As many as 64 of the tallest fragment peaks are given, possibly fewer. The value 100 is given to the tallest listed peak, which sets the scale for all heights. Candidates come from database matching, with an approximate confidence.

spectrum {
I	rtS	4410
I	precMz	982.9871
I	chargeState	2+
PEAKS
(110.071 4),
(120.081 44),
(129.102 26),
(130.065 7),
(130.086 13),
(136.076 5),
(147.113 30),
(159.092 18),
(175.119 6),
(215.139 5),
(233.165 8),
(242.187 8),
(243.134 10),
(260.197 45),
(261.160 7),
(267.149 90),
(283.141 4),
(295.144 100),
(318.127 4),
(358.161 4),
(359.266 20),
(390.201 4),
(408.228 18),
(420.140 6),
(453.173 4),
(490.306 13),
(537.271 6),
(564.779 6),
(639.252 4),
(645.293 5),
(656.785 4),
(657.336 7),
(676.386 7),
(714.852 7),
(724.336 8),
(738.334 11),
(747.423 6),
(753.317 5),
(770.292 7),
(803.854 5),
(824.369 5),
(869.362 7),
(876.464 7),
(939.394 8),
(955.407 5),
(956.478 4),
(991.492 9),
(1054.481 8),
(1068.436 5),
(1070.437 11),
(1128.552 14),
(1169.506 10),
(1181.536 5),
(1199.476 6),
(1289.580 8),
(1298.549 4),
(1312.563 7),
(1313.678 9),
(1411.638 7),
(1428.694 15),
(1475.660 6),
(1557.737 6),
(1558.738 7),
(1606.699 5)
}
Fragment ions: 147.113 y1, 260.197 y2, 359.266 y3, 490.306 y4, 676.386 y5, 747.423 y6, 876.464 y7, 991.492 y8, 1128.552 y9, 564.779 y9(2+), 1313.678 y11, 657.336 y11(2+), 1428.694 y12, 714.852 y12(2+), 1557.737 y13, 295.144 b2, 408.228 b3, 537.271 b4, 1289.580 b11, 645.293 b11(2+), 1475.660 b12, 738.334 b12(2+), 1606.699 b13, 803.854 b13(2+), 129.102 y1-H2O, 130.086 y1-NH3, 242.187 y2-H2O, 267.149 a2, 215.139 internal LE-CO, 233.165 internal FL-CO, 243.134 internal LE, 261.160 internal FL, 318.127 internal WM, 358.161 internal LEN[Deamidated], 390.201 internal FLE, 453.173 internal HDEA, 110.071 immonium H, 120.081 immonium F, 159.092 immonium W, 1558.738 y13 M+1
Top hit: FFLEN[Deamidated]GKHDEAWMVLK
Conf.: secure, 99%
Mods: deamidation on N5 | Precursor mass error: +4.8 ppm | Backbone bonds with an ion: 13 of 15 | Protein match: Synaptic vesicle glycoprotein 2A (SV2A, Q7L0J3) | Organism: Homo sapiens | Residues the ladder does not order: G6-K7

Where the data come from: The sample under study is from Homo sapiens. Experimental condition: clinical group: histologically normal; time: adult; material: frontal cortex; extract: basic reversed-phase peptide fractionation; method: basic reversed-phase fractionation, LTQ Orbitrap Elite; fraction: 24. Proteolysis was carried out with trypsin. MS2 fragmentation method: HCD.